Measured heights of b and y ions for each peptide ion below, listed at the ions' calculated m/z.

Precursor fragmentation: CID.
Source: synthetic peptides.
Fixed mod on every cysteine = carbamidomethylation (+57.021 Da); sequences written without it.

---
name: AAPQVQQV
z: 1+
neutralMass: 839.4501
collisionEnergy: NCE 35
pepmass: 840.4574
mz: [374.2034, 467.2613, 473.2718, 595.3198, 698.3832, 723.3784]
intensity: [30, 70, 20, 120, 1000, 240]
ion: ["y3", "b5", "y4", "b6", "y6", "b7"]

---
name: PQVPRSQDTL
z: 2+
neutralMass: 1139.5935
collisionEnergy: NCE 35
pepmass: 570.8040
mz: [226.1186, 233.1496, 325.1870, 397.2194, 422.2398, 454.7329, 458.2484, 476.2351, 505.2567, 522.2776, 563.2672, 578.3409, 665.3729, 719.3682, 793.4315, 816.4210, 908.4584, 915.4894, 1009.5061, 1043.5480]
intensity: [460, 30, 360, 30, 10, 340, 40, 20, 350, 30, 310, 20, 10, 20, 50, 1000, 70, 500, 10, 30]
ion: ["b2", "y2", "b3", "b7²⁺", "b4", "b8²⁺", "y8²⁺", "y4", "b9²⁺", "y9²⁺", "y5", "b5", "b6", "y6", "b7", "y7", "b8", "y8", "b9", "y9"]

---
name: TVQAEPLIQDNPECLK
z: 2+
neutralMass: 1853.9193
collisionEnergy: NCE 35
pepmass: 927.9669
mz: [329.1819, 400.2191, 420.2275, 502.2293, 529.2617, 549.2701, 615.3134, 626.3144, 646.3229, 663.8397, 728.3610, 739.3985, 760.3658, 763.8796, 827.9089, 852.4825, 875.3928, 877.4431, 980.5411, 1003.4513, 1095.5681, 1116.5354, 1209.6110, 1229.6195, 1306.6637, 1326.6722, 1435.7063, 1455.7148, 1526.7520, 1595.7369, 1708.8210]
intensity: [50, 40, 40, 20, 150, 10, 40, 20, 180, 80, 30, 60, 120, 40, 290, 220, 150, 10, 90, 260, 40, 110, 180, 20, 10, 1000, 20, 90, 70, 30, 30]
ion: ["b3", "b4", "y3", "y8²⁺", "b5", "y4", "y10²⁺", "b6", "y5", "y11²⁺", "y12²⁺", "b7", "y6", "y13²⁺", "y14²⁺", "b8", "y7", "y15²⁺", "b9", "y8", "b10", "y9", "b11", "y10", "b12", "y11", "b13", "y12", "y13", "b14", "b15"]

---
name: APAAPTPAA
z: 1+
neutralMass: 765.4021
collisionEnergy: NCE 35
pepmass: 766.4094
mz: [240.1343, 258.1448, 311.1714, 359.1925, 408.2242, 456.2453, 509.2718, 527.2824, 598.3195, 606.3246, 677.3617, 695.3723]
intensity: [70, 540, 150, 50, 50, 1000, 850, 420, 60, 40, 400, 120]
ion: ["b3", "y3", "b4", "y4", "b5", "y5", "b6", "y6", "y7", "b7", "b8", "y8"]

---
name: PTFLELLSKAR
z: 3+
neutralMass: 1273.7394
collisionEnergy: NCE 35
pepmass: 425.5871
mz: [175.1190, 199.1077, 231.1452, 246.1561, 287.6872, 344.2292, 346.1761, 374.2510, 408.7505, 459.2602, 461.2831, 465.2926, 515.3026, 538.8268, 574.3671, 588.3028, 589.3506, 687.4512, 701.3868, 816.4938, 929.5778]
intensity: [30, 150, 60, 60, 80, 370, 20, 70, 160, 30, 340, 160, 20, 1000, 110, 140, 610, 40, 130, 40, 10]
ion: ["y1", "b2", "y4²⁺", "y2", "y5²⁺", "y6²⁺", "b3", "y3", "y7²⁺", "b4", "y4", "y8²⁺", "b9²⁺", "y9²⁺", "y5", "b5", "y10²⁺", "y6", "b6", "y7", "y8"]

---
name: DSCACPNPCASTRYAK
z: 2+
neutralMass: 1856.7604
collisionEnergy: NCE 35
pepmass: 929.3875
mz: [363.0969, 381.2133, 434.1340, 537.3143, 584.2824, 594.1647, 632.8088, 638.3621, 691.2174, 712.8241, 725.3940, 739.2845, 748.3427, 796.4312, 805.2604, 820.8162, 828.3580, 856.3347, 871.8740, 902.3131, 956.4619, 1053.5146, 1062.3438, 1133.3809, 1167.5575, 1220.4130, 1264.6102, 1321.4606, 1424.6410, 1477.5616, 1495.6781, 1640.6250, 1711.6621]
intensity: [30, 40, 50, 30, 20, 60, 50, 60, 20, 150, 140, 30, 60, 90, 40, 20, 110, 60, 1000, 30, 20, 430, 20, 50, 40, 10, 630, 10, 90, 50, 30, 40, 50]
ion: ["b3", "y3", "b4", "y4", "y10²⁺", "b5", "y11²⁺", "y5", "b6", "y12²⁺", "y6", "b13²⁺", "y13²⁺", "y7", "b7", "b14²⁺", "y14²⁺", "b15²⁺", "y15²⁺", "b8", "y8", "y9", "b9", "b10", "y10", "b11", "y11", "b12", "y12", "b13", "y13", "b14", "b15"]

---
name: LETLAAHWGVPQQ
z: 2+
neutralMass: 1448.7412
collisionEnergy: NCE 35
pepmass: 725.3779
mz: [372.1878, 471.2562, 528.2776, 604.3146, 652.3433, 668.8359, 714.3569, 736.3988, 851.4158, 922.4530, 979.4996, 993.4901, 1078.5680, 1303.6793]
intensity: [530, 20, 10, 20, 90, 10, 10, 10, 30, 40, 30, 20, 1000, 50]
ion: ["y3", "y4", "y5", "y11²⁺", "b12²⁺", "y12²⁺", "y6", "b7", "y7", "y8", "b9", "y9", "b10", "b12"]

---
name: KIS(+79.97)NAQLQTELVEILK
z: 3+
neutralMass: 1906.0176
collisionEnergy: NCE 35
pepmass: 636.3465
mz: [205.0960, 242.1863, 260.1969, 262.1174, 297.6360, 357.7416, 361.6653, 373.2809, 409.1847, 418.2073, 422.2629, 472.7868, 482.2366, 502.3235, 523.2276, 532.7604, 536.8160, 593.3581, 594.2647, 597.2817, 601.3920, 653.8238, 657.3874, 692.9059, 703.3580, 714.4760, 722.3233, 749.9274, 767.8793, 824.4213, 833.4266, 835.4073, 843.5186, 880.9633, 889.9686, 944.5663, 963.4659, 1064.5135, 1072.6249, 1185.7089]
intensity: [20, 180, 100, 40, 10, 60, 120, 230, 40, 300, 100, 360, 170, 690, 240, 420, 270, 460, 280, 250, 1000, 250, 40, 10, 170, 660, 770, 40, 250, 250, 110, 180, 510, 420, 90, 680, 320, 50, 120, 60]
ion: ["b3²⁺", "b2", "y2", "b4²⁺", "b5²⁺", "y6²⁺", "b6²⁺", "y3", "b3", "b7²⁺", "y7²⁺", "y8²⁺", "b8²⁺", "y4", "b4", "b9²⁺", "y9²⁺", "y10²⁺", "b5", "b10²⁺", "y5", "b11²⁺", "y11²⁺", "y12²⁺", "b12²⁺", "y6", "b6", "y13²⁺", "b13²⁺", "b14²⁺", "y14²⁺", "b7", "y7", "b15²⁺", "y15²⁺", "y8", "b8", "b9", "y9", "y10"]

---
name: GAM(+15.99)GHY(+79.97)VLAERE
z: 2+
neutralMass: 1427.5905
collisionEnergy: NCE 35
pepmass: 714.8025
mz: [276.1013, 304.1616, 333.1227, 357.1093, 358.7005, 406.6435, 433.2041, 463.1855, 470.1816, 504.2412, 548.7448, 563.2254, 577.2555, 617.3253, 641.2759, 650.7732, 686.2917, 812.2797, 925.3638, 959.4234, 996.4009, 1096.4823, 1125.4435, 1153.5038]
intensity: [30, 230, 30, 20, 20, 90, 240, 30, 130, 680, 430, 80, 390, 470, 730, 1000, 160, 170, 300, 450, 240, 110, 210, 290]
ion: ["b3", "y2", "b4", "b6²⁺", "y6²⁺", "b7²⁺", "y3", "b8²⁺", "b5", "y4", "y8²⁺", "b10²⁺", "y9²⁺", "y5", "b11²⁺", "y10²⁺", "y11²⁺", "b7", "b8", "y7", "b9", "y8", "b10", "y9"]

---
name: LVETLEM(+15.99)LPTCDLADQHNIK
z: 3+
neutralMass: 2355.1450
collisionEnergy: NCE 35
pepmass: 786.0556
mz: [342.2024, 443.2500, 469.7563, 511.2987, 556.3341, 639.3573, 657.8090, 685.3767, 706.3354, 754.3842, 762.8774, 825.4213, 832.4121, 836.3951, 900.9164, 938.5054, 945.4962, 957.4584, 1007.9822, 1072.5035, 1105.5270, 1122.0377]
intensity: [50, 50, 10, 30, 110, 60, 10, 70, 430, 20, 260, 20, 60, 370, 1000, 10, 60, 290, 530, 890, 10, 20]
ion: ["b3", "b4", "y8²⁺", "y4", "b5", "y5", "y11²⁺", "b6", "y12²⁺", "y6", "y13²⁺", "y7", "b7", "y14²⁺", "y15²⁺", "y8", "b8", "y16²⁺", "y17²⁺", "y18²⁺", "b19²⁺", "y19²⁺"]